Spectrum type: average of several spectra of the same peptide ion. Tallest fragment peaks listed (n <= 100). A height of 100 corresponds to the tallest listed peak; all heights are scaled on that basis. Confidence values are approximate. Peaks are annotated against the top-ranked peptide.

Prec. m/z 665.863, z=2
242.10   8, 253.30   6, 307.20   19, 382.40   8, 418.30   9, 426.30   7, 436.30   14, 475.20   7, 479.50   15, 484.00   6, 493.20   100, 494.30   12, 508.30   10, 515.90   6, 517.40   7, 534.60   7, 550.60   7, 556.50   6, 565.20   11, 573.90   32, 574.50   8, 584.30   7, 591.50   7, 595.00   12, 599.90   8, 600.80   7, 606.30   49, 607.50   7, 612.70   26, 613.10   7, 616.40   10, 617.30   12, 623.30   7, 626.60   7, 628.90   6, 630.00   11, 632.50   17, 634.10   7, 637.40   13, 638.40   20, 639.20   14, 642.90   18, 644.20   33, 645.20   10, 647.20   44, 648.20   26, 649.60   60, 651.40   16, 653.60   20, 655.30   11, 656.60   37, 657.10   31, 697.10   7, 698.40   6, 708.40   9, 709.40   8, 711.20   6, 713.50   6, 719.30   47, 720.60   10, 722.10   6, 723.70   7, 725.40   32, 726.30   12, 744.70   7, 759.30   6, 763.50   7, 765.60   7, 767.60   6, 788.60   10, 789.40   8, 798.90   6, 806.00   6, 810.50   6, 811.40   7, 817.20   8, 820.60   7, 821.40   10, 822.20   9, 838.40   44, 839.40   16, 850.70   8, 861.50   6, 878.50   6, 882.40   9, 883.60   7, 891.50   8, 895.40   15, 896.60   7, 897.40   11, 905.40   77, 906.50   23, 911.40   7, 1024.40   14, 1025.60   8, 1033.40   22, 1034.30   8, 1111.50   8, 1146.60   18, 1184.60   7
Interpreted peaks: y2 at 307.20 | y3 at 436.30 | y4 at 493.20 | y5 at 606.30 | y6 at 719.30 | y7 at 905.40 | y8 at 1033.40 | y9 at 1146.60 | y9++ at 573.90 | b4 at 426.30 | b6 at 725.40 | b7 at 838.40 | b8 at 895.40 | b10 at 1184.60 | y4-H2O at 475.20 | b6-NH3 at 708.40 | b7-NH3 at 821.40 | b8-NH3 at 878.50 | a5 at 584.30 | a7 at 810.50 | prec-H2O++ at 656.60 | y4 iso1 at 494.30 | b6 iso1 at 726.30 | b7 iso1 at 839.40 | b8 iso1 at 896.60 | y7 iso1 at 906.50 | y8 iso1 at 1034.30
Sequences that fit:
* IALQWILGEC[Carbamidomethyl]K | high, 99%
Modifications: carbamidomethylation on C10; Elemental formula: C61H99N15O16S; Calculated mass: 1329.7115 Da; Explained intensity: 44%; Cleavages seen: 9 of 10; From protein: Small ribosomal subunit protein uS7m (rsm7, O13744); Species: Schizosaccharomyces pombe; Residues whose order the peaks leave open: I1-A2

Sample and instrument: The sample is from Schizosaccharomyces pombe. Fragmentation by CID. Fragment masses are of low resolution, good to about 0.5 m/z.